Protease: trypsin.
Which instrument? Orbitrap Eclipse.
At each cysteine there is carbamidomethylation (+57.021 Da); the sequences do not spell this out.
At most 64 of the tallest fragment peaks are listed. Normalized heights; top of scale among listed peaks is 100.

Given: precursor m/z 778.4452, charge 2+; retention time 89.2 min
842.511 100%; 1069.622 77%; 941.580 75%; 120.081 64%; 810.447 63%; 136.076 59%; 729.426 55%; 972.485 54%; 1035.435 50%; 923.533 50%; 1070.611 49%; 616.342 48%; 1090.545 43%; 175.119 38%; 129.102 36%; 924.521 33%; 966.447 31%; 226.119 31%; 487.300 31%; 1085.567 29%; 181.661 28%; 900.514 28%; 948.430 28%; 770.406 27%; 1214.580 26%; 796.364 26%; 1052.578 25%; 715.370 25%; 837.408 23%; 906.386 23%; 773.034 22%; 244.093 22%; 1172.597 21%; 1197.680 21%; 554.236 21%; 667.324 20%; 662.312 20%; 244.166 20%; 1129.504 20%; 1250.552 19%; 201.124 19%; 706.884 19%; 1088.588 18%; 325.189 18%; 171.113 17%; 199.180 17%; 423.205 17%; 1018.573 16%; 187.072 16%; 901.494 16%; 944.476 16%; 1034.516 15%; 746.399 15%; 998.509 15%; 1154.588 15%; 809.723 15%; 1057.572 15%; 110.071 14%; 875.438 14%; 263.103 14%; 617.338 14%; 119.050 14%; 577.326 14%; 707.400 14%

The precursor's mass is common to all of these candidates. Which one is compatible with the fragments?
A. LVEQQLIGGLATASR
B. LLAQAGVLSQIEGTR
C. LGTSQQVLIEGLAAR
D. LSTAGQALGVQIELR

Option C, LGTSQQVLIEGLAAR. Matched b and y ions by option: 1 for A, 1 for B, 7 for C and 2 for D.

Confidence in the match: 99%
Peak assignments: 171.113 (b2); 175.119 (y1); 244.166 (a3); 487.300 (y5); 616.342 (y6); 729.426 (y7); 810.447 (b8-NH3); 842.511 (y8); 941.580 (y9)
Probable second peptide in the scan: RLEIEEMALSKEEDEASAER, 3+, precursor 779.04. Ions: 662.312 (y6); 770.406 (b6); 906.386 (y8); 972.485 (b8); 1085.567 (b9); 1172.597 (b10); 1250.552 (y11)